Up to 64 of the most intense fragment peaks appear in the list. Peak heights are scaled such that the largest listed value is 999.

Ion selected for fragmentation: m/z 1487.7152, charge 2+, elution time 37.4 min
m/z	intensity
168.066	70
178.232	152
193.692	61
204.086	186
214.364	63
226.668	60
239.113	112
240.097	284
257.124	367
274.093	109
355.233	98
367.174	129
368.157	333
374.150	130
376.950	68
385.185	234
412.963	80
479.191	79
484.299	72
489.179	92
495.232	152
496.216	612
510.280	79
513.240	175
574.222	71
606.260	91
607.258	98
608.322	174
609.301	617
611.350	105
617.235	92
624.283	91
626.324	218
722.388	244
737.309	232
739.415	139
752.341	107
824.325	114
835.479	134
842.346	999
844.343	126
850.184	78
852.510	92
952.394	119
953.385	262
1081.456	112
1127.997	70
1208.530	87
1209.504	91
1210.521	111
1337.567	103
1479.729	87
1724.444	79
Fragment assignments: b2-H2O (239.113); b2-NH3 (240.097); b2 (257.124); internal QLL (355.233); b3-H2O (367.174); b3-NH3 (368.157); y3 (374.150); b3 (385.185); y4 (489.179); b4-H2O (495.232); b4-NH3 (496.216); b4 (513.240); internal PQQN[+0.9840]H (606.260); b5-H2O (608.322); b5-NH3 (609.301); y5 (617.235); b5 (626.324); b6-NH3 (722.388); internal PQQN[+0.9840]HM (737.309); b6 (739.415); y7-H2O (824.325); b7-NH3 (835.479); y7 (842.346); b7 (852.510); y8-H2O (952.394); y8-NH3 (953.385); y9-NH3 (1081.456); y10-H2O (1208.530); y10-NH3 (1209.504); y11-NH3 (1337.567)
Call: QQQQLLIQQQQQQQQQQPQQN[+0.9840]HMS
Assignment confidence: 90%
Modified residues: deamidation on N21; Formula: C121H196N42O44S; Cleavages seen: 10 of 23; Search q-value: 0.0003; Protein: Protein lin-7 homolog A (Lin7a, Q8JZS0); Protein positions: 210-233; Species: Mus musculus; Stretches of unproven order: P18-Q19, H22-S24

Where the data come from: The sample was sourced from Mus musculus. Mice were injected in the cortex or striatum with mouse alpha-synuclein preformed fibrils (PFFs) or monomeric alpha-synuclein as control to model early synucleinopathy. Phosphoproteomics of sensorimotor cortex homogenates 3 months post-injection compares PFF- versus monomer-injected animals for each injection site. Recorded for this sample: strain: C57; material: sensorimotor cortex homogenate; treatment: alpha-synuclein preformed fibrils; time: 3 months post-injection; extract: phosphopeptide enrichment (PolyMAC). Digestion protease: trypsin. MS/MS on Orbitrap Fusion Lumos, fragmentation by HCD.